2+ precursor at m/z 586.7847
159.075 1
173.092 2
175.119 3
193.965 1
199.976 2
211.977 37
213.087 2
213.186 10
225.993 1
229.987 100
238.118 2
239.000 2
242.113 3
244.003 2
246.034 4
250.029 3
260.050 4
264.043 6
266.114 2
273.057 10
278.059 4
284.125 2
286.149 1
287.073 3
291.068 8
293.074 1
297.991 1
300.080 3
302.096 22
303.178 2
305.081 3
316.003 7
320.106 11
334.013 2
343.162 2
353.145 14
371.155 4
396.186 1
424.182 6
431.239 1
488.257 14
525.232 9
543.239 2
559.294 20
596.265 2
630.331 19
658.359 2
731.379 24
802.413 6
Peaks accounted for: 175.119 = y1 +R, 303.178 = y2 +Q, 431.239 = y3 +Q, 488.257 = y4 +G, 559.294 = y5 +A, 630.331 = y6 +A, 731.379 = y7 +T, 802.413 = y8 +A, 213.087 = b2 +(-17.03)-QT, 284.125 = b3 +A, 371.155 = b4 +S, 543.239 = b6 +AT, 286.149 = y2-NH3, 266.114 = b3-H2O, 353.145 = b4-H2O, 424.182 = b5-H2O, 525.232 = b6-H2O, 596.265 = b7-H2O, 343.162 = a4
Matches:
  (-17.03)-QTASATAAGQQR - very high, 99%
PTMs: cyclisation to pyroglutamate on the N-terminus
Elemental formula: C46H77N17O19
Calculated mass: 1171.5582 Da
Precursor error: -2.8 ppm
Explained intensity: 34%
Bonds covered: 10 of 11
Source protein: Uncharacterized protein (CHLRE_02g086600v5, A8I8N5)
Residues: 479-490
Organism: Chlamydomonas reinhardtii
Measured neutral mass: 1171.555 Da
Residues the ladder does not order: Q1-T2

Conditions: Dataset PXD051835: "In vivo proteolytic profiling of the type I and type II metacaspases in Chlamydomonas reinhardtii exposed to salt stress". Taxonomy: Chlamydomonas reinhardtii. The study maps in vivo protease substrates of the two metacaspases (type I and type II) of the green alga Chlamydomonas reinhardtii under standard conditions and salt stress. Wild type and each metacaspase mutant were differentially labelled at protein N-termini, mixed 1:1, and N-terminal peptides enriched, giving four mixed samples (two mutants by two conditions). Protease used: trypsin. The instrument was Q Exactive HF.